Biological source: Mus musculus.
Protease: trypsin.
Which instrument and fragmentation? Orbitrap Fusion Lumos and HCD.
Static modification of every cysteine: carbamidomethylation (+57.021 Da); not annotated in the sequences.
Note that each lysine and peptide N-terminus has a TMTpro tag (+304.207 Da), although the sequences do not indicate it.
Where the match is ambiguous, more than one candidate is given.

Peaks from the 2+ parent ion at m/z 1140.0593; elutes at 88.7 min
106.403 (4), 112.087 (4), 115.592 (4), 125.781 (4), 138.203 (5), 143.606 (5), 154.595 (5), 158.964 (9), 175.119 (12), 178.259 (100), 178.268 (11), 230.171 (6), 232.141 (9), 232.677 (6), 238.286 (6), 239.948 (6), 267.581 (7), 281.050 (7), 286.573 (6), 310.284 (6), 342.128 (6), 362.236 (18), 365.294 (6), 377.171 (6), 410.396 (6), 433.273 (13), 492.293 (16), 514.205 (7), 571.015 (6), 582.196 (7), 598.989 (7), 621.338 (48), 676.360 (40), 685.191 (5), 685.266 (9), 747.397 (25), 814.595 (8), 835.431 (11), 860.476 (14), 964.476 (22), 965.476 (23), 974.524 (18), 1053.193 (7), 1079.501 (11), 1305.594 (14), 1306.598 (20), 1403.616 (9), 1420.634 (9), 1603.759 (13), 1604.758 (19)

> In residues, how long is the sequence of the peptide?
The peptide has 18 residues.

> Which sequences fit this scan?
GAQDALNPEDEVDEFLGR (prob. 99%)

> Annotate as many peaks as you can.
immonium R-NH3 = 112.087, y1 = 175.119, y2 = 232.141, internal-PED = 342.128, b1 = 362.236, b2 = 433.273, y4 = 492.293, y5 = 621.338, b4 = 676.360, internal-PEDEVD = 685.266, b5 = 747.397, y7 = 835.431, b6 = 860.476, y8 = 964.476, y8 isotope = 965.476, b7 = 974.524, y9 = 1079.501, y11 = 1305.594, y11 isotope = 1306.598, y14 = 1603.759, y14 isotope = 1604.758